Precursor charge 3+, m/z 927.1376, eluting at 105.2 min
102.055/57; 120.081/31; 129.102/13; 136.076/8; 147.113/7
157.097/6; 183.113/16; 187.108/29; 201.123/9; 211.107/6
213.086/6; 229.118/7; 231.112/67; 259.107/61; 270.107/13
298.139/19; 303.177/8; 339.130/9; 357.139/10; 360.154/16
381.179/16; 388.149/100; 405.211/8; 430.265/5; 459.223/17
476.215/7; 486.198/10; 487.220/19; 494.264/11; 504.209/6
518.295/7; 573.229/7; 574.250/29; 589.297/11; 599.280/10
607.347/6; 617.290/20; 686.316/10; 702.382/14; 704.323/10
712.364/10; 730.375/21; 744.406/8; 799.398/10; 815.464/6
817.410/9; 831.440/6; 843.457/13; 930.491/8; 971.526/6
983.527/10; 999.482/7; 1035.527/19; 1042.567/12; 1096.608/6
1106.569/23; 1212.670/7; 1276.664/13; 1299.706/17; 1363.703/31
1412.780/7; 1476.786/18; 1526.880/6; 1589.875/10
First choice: (pyro)-QFEVSPDGSFLLISGIAGFSHLLSM(ox)K
Est. probability: 0.99
Next best: none
Modified residues: cyclisation to pyroglutamate on the N-terminus and oxidation on M25
Theoretical neutral mass: 2778.3939 Da
Share of listed intensity explained: 76%
Bond coverage: 16 of 25
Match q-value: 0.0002
Protein's organism: Mus musculus
Neutral mass: 2778.391 Da
Stretches of unproven order: Q1-F2, P6-L11, G15-I16, G18-F19, S24-M25
Fragment annotation: 147.113 [y1], 381.179 [y3], 494.264 [y4], 607.347 [y5], 744.406 [y6], 831.440 [y7], 1035.527 [y9], 1106.569 [y10], 1276.664 [y12], 1363.703 [y13], 1476.786 [y14], 1589.875 [y15], 259.107 [b2], 388.149 [b3], 487.220 [b4], 574.250 [b5], 129.102 [y1-H2O], 430.265 [y4-CH4SO], 971.526 [y9-CH4SO], 1042.567 [y10-CH4SO], 1212.670 [y12-CH4SO], 1299.706 [y13-CH4SO], 1412.780 [y14-CH4SO], 231.112 [a2], 360.154 [a3], 459.223 [a4], 183.113 [int IS-H2O], 187.108 [int VS], 201.123 [int IS], 211.107 [int EV-H2O], 213.086 [int PD], 229.118 [int EV], 270.107 [int PDG], 357.139 [int SPDG], 405.211 [int GSFL], 504.209 [int PDGSF], 617.290 [int PDGSFL], 102.055 [imm(E)], 120.081 [imm(F)]

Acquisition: This one is from Mus musculus. Cleaved with trypsin. Mass spectrometer Q Exactive HF, fragmentation HCD.